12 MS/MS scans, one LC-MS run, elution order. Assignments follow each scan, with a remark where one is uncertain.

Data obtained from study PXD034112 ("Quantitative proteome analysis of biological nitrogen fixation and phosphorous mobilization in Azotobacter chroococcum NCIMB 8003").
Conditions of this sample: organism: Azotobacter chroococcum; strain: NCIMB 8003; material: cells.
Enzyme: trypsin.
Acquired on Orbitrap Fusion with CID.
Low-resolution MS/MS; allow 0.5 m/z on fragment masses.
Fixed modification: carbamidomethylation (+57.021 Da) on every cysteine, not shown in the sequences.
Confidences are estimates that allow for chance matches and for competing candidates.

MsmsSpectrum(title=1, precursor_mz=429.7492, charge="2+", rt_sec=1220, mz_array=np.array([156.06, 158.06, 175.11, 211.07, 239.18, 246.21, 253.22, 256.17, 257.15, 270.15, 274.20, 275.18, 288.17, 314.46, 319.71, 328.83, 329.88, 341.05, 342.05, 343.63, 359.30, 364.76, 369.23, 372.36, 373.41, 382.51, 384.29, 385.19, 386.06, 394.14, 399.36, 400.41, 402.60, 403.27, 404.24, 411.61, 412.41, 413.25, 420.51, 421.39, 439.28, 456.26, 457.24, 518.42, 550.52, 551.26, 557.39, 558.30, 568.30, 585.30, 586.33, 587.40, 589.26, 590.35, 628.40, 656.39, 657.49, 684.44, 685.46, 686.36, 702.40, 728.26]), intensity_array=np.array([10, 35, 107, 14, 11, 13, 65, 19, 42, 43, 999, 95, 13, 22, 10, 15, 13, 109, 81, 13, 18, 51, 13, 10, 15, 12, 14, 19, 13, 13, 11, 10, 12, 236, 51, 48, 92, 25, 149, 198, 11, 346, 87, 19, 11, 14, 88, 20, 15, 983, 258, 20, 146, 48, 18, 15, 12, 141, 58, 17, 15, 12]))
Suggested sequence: LRADEVR
Est. probability: 95%
Close rivals: none found
Ion assignments:
y1 175.11
y2 274.20
y3 403.27
y5 589.26
b2 270.15
b4 456.26
b5 585.30
b6 684.44
y1-NH3 158.06
y2-NH3 257.15
b2-NH3 253.22
p-H2O(2+) 420.51
y3 M+1 404.24
b4 M+1 457.24
b5 M+1 586.33
y5 M+1 590.35
b6 M+1 685.46

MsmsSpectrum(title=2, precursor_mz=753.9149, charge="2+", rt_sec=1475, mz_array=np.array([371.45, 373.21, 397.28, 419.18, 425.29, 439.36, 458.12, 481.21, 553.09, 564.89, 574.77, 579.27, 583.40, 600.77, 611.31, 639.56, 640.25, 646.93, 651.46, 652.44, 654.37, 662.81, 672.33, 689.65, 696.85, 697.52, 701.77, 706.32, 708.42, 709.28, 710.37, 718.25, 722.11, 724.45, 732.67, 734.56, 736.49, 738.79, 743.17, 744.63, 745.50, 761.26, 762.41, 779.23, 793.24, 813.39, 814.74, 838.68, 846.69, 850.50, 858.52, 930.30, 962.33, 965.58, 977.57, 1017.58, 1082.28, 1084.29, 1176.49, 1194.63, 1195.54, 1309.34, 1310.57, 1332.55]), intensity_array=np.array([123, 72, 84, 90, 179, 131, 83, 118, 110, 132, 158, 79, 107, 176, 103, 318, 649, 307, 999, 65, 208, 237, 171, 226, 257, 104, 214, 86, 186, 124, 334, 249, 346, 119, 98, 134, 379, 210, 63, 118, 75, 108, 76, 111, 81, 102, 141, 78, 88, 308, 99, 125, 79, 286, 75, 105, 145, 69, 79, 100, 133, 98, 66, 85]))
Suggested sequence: AKLTQDAQPEHLR
Est. probability: 99%
Close rivals: none found
Ion assignments:
y3 425.29
y5 651.46
y6 779.23
y7 850.50
y8 965.58
y10 1194.63
y11(2+) 654.37
b12 1332.55
y10-H2O 1176.49
b4-NH3 397.28
b7-H2O 710.37
b8-H2O 838.68
y5 M+1 652.44

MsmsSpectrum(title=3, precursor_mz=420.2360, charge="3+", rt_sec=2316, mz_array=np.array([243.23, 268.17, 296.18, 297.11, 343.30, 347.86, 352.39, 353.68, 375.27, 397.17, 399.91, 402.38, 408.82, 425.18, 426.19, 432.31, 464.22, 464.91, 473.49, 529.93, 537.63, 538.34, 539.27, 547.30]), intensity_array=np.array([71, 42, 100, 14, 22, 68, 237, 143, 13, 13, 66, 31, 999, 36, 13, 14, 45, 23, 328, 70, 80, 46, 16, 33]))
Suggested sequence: EALELRDGSLR
Est. probability: 99%
Close rivals: none found
Ion assignments:
y5 547.30
y6(2+) 352.39
y7(2+) 408.82
y8(2+) 473.49
y9(2+) 529.93
y9(3+) 353.68
b3-H2O 296.18
b4-H2O 425.18
b5-H2O 538.34
b4-H2O M+1 426.19
b5-H2O M+1 539.27

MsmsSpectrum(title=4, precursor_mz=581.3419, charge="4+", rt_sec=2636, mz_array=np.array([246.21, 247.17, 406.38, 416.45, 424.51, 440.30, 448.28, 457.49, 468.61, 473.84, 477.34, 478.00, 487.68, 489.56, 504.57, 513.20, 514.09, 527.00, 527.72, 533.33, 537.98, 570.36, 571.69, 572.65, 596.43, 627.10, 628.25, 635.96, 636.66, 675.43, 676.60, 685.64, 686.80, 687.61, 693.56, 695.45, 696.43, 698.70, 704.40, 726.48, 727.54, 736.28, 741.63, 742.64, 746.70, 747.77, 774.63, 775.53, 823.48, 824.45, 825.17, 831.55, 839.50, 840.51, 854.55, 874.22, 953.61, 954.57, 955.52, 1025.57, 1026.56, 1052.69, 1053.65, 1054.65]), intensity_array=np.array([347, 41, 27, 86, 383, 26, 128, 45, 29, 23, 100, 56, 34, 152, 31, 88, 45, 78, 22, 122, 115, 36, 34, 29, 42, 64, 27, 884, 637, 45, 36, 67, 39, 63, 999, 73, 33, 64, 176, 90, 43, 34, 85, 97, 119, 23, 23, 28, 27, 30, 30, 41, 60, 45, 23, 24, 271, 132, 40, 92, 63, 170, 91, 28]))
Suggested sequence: no reliable match

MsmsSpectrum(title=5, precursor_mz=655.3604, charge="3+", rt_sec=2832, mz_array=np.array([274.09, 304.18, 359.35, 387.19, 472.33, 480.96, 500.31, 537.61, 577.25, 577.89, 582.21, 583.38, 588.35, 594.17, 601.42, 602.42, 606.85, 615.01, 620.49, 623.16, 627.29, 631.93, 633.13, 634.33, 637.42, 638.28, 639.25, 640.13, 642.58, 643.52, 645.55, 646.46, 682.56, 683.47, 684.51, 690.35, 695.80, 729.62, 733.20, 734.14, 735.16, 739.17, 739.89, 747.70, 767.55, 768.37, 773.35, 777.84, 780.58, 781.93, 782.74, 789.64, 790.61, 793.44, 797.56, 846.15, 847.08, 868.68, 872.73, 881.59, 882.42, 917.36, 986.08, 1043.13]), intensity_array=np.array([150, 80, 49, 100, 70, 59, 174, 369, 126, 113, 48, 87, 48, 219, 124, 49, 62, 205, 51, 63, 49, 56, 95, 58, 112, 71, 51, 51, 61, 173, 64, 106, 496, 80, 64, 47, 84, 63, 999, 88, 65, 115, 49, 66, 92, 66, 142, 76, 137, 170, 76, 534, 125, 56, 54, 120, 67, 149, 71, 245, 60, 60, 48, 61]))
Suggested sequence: MAALLTPIPHSSGAQTVNR
Est. probability: 90%
Close rivals: none found
Ion assignments:
y11(2+) 577.25
y13(2+) 682.56
y14(2+) 733.20
y15(2+) 789.64
y16(2+) 846.15
y17(2+) 881.59
b3 274.09
b4 387.19
b5 500.31
b6 601.42
b6-H2O 583.38
b8-H2O 793.44
b6 M+1 602.42

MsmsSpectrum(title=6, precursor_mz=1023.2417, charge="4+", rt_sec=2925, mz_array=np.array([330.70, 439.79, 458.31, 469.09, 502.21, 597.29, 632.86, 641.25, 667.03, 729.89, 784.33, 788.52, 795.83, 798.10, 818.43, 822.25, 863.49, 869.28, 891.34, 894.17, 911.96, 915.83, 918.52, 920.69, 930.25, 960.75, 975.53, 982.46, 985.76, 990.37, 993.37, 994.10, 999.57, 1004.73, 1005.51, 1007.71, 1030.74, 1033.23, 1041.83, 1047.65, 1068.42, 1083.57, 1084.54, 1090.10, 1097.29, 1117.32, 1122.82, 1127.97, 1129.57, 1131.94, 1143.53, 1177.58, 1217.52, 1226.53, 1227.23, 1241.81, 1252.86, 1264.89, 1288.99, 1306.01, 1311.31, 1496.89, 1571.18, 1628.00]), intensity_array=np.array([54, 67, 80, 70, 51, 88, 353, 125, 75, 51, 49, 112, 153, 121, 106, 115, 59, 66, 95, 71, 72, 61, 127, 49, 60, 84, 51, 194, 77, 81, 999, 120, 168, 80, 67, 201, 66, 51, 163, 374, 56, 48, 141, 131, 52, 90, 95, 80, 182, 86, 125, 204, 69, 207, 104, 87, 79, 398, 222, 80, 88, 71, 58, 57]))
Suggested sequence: NLADFM[+15.9949]NQYPQTSTTVEGHTDSVGTDAYNQKLSERR
Est. probability: 98%
Close rivals: none found
Ion assignments:
y5(2+) 330.70
y6 788.52
y9(2+) 597.29
y10(2+) 632.86
y20(2+) 1131.94
y25(3+) 918.52
y27(3+) 993.37
y28(3+) 1047.65
y31(3+) 1177.58
y32(3+) 1226.53
b7 822.25
b18(2+) 1007.71
y10 or y33(3+) 1264.89
b24(2+) or b35(3+) 1306.01

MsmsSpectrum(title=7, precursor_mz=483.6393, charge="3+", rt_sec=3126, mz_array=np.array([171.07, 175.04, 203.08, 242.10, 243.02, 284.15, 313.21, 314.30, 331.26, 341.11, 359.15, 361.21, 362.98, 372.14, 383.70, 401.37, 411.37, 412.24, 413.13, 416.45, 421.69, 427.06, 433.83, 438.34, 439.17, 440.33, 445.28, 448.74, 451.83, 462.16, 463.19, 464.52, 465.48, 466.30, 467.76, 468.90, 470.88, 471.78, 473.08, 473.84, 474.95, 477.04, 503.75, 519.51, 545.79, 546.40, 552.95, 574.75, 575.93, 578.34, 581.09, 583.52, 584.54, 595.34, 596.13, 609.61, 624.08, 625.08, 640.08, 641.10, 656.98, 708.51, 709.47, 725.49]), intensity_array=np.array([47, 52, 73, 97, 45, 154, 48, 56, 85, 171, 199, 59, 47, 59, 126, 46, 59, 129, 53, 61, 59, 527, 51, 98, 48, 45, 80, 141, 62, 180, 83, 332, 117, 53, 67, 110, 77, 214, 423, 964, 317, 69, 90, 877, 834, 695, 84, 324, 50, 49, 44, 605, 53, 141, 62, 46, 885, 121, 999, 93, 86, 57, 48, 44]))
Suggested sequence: GLIQPENIPVKIK
Est. probability: 90%
Close rivals: none found
Ion assignments:
y8(2+) 470.88
y9(2+) 519.51
y10(2+) 583.52
y11(2+) 640.08
y11(3+) 427.06
b2 171.07
b3 284.15
b4 412.24
b11(2+) 595.34
y2-H2O 242.10

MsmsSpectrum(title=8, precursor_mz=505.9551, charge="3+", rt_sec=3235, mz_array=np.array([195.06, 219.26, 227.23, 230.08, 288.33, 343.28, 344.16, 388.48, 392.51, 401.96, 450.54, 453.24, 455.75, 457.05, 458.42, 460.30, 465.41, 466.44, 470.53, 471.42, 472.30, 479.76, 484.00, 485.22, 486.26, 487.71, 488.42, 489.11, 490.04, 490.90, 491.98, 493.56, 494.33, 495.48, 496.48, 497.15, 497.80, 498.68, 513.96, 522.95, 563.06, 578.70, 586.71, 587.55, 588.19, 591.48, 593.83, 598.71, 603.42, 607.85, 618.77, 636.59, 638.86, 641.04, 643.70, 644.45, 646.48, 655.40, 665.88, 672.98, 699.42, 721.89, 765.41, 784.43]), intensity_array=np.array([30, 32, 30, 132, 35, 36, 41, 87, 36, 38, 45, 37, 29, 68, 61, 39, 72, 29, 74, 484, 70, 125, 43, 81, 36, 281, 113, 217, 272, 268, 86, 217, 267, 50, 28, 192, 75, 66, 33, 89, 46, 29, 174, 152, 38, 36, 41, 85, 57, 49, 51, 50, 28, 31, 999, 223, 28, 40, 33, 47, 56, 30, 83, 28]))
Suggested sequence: TQLQEIADRLATR selected as M+1
Est. probability: 30%
Close rivals: TQAGLAKAMLDQLR, 25%; something else, 45%
Different peptides fit this precursor.
Ion assignments, taking the likeliest candidate:
y4 460.30
y9(2+) 522.95
y10(2+) 586.71
y11(2+) 643.70
b2 230.08
b3 343.28
b4 471.42
b7 784.43
b4 M+1 472.30

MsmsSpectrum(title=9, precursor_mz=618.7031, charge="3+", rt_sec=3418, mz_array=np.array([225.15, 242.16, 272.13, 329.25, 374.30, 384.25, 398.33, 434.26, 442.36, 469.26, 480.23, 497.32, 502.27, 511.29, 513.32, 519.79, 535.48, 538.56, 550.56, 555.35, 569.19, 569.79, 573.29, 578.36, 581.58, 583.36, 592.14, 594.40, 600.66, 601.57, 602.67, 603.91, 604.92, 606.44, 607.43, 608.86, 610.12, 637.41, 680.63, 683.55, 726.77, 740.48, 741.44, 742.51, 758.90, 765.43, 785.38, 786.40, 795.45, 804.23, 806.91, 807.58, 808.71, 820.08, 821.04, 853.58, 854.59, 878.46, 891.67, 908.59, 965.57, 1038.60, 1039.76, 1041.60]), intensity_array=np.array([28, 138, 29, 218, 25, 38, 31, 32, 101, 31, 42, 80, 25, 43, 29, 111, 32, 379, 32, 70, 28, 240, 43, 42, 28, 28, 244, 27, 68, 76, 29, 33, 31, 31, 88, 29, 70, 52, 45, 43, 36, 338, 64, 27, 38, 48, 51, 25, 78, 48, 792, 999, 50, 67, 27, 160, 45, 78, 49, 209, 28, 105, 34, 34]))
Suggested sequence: no reliable match

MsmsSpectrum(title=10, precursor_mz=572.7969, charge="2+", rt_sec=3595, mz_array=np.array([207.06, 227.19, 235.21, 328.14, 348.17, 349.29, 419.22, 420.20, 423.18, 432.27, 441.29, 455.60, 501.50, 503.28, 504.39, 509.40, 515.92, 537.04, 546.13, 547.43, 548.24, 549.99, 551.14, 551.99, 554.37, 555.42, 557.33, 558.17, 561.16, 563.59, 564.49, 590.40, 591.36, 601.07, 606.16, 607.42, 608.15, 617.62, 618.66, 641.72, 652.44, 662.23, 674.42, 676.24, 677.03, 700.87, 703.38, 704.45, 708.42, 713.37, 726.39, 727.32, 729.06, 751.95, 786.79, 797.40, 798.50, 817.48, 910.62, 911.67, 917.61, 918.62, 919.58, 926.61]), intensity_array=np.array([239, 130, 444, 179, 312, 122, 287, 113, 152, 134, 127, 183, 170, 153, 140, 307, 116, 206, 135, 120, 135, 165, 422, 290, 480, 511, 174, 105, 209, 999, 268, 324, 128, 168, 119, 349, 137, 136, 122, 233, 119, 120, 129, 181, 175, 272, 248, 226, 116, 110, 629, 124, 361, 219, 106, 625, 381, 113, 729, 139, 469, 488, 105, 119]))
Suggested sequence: AYLAYMDLGK
Est. probability: 95%
Close rivals: none found
Ion assignments:
y4 432.27
y6 726.39
y7 797.40
y8 910.62
b2 235.21
b3 348.17
b4 419.22
b6 713.37
y6-H2O 708.42
a2 207.06
b4 M+1 420.20
y6 M+1 727.32
y7 M+1 798.50
y8 M+1 911.67

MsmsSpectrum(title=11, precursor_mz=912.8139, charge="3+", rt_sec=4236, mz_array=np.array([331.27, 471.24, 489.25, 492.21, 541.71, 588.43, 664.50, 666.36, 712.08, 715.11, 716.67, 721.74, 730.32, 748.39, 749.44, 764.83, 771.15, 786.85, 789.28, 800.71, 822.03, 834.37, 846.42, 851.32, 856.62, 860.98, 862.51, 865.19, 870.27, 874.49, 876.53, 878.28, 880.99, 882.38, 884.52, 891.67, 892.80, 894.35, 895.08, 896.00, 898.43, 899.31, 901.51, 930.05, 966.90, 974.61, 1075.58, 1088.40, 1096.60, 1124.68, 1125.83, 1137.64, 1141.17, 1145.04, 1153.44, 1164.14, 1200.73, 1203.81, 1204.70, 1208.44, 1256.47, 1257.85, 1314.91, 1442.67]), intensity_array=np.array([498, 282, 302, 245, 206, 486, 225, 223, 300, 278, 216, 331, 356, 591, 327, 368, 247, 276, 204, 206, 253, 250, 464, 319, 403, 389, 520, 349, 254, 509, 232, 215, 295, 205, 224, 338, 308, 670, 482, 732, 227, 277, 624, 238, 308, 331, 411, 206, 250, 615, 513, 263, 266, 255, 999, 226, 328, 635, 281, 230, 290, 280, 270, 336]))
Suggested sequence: LRGTTNVSEAILASDLSM[+15.9949]LCVGTPSK
Est. probability: 90%
Close rivals: none found
Ion assignments:
y3 331.27
y5 489.25
y6 588.43
y7 748.39
y11 1208.44
b15(2+) 764.83
b17(2+) 865.19
b21(2+) 1124.68
b22(2+) 1153.44
b23(2+) 1203.81
y17-H2O(2+) 880.99
y7 M+1 749.44

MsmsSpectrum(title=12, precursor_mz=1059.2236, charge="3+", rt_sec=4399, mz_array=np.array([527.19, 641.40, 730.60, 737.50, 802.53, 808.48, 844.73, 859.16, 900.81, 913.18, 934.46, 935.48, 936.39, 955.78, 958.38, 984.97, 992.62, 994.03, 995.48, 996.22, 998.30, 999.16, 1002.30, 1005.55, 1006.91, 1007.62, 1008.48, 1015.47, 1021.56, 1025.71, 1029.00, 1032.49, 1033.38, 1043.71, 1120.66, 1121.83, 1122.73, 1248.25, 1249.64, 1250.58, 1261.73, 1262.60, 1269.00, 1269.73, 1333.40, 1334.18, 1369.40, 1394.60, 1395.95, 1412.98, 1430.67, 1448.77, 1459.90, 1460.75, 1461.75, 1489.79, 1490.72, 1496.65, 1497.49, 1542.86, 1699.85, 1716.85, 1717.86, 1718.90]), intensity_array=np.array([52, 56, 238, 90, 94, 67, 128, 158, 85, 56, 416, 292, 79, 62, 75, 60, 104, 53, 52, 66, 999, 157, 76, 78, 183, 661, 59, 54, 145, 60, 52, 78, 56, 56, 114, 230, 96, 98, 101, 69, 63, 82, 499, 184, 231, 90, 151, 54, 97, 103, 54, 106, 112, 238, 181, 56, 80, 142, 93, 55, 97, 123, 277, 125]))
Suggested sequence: EQIEALAAQHGIDIGGLPIEDAPYSQAAAAR
Est. probability: 90%
Close rivals: none found
Ion assignments:
y9 934.46
y10 1005.55
y11 1120.66
y12 1249.64
y14(2+) 730.60
y18(2+) 900.81
y19(2+) 958.38
b12 1261.73
b14 1489.79
b16(2+) 802.53
b17 1716.85
b17(2+) 859.16
b22(2+) 1121.83
b7-H2O 737.50
b8-H2O 808.48
y14 or y29(2+) 1459.90
y9 M+1 935.48
y12 M+1 1250.58